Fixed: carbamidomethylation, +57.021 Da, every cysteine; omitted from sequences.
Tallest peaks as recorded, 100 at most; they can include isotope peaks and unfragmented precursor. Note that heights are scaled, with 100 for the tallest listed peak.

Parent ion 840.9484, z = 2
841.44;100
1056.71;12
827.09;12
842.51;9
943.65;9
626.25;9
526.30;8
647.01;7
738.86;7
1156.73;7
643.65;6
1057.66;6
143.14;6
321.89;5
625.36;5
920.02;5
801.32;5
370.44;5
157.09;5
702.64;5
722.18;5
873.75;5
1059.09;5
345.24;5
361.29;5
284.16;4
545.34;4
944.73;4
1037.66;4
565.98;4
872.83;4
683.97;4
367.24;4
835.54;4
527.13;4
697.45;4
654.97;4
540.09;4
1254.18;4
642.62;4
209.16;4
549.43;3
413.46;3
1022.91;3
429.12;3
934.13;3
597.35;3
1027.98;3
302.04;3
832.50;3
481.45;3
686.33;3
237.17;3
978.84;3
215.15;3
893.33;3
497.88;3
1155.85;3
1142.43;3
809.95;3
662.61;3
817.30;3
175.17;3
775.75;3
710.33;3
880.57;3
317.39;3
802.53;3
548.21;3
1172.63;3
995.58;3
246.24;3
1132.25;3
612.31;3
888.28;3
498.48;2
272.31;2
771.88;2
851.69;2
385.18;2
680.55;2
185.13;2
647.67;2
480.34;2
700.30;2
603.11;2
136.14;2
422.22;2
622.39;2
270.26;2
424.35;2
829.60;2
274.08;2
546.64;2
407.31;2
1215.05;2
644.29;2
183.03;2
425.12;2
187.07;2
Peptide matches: {"SMLGHVLAAVQEAGAAR": "99%"}
Molecular formula: C71H121N23O22S | Share of listed intensity explained: 18% | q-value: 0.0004 | Stretches of unproven order: S1-G4, Q11-G14
Fragment annotation: {"175.17": "y1", "246.24": "y2", "317.39": "y3", "498.48": "a5", "526.30": "b5", "597.35": "a6", "625.36": "b6", "647.01": "y13 2+", "702.64": "y7", "801.32": "y8", "872.83": "y9", "880.57": "b9", "943.65": "y10", "944.73": "y10 isotope", "1056.71": "y11", "1057.66": "y11 isotope", "1155.85": "y12"}

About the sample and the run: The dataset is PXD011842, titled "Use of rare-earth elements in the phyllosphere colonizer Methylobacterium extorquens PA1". Derived from Methylorubrum extorquens PA1. Sample details: strain: PA1; material: bacterial cells. Protease: trypsin. The measurements used Orbitrap Fusion as the mass spectrometer and HCD for fragmentation. Expect fragment mass errors of up to 0.5 m/z.